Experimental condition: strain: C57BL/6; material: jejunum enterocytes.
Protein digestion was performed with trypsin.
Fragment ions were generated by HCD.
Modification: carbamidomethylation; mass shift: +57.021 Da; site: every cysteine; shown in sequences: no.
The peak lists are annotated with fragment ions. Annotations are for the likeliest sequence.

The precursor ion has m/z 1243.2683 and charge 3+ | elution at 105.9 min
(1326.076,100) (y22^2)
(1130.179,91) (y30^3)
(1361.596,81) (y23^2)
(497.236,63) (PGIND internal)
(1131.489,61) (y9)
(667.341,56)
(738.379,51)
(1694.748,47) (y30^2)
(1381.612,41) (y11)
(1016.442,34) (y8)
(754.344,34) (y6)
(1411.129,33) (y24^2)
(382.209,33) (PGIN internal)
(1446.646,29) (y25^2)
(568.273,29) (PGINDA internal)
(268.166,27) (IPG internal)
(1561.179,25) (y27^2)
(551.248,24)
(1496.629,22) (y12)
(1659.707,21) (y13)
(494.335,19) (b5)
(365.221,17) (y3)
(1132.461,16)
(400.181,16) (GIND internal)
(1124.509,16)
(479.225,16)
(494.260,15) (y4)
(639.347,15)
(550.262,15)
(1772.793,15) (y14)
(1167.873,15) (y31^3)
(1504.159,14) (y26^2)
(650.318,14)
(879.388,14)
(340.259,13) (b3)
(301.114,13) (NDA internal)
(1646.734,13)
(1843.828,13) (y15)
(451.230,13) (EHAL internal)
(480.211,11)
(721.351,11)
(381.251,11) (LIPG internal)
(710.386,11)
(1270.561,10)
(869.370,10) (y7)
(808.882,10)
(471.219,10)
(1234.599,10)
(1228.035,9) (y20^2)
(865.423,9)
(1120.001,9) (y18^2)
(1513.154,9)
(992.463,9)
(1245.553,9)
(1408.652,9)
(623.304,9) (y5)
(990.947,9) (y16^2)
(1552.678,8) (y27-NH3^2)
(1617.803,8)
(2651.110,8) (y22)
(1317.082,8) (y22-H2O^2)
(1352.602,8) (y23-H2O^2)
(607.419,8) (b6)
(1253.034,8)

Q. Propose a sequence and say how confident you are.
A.
#1 ILIPGINDAVAPVTDEEHALYDHIDFDMEEFAK (prob. 0.99)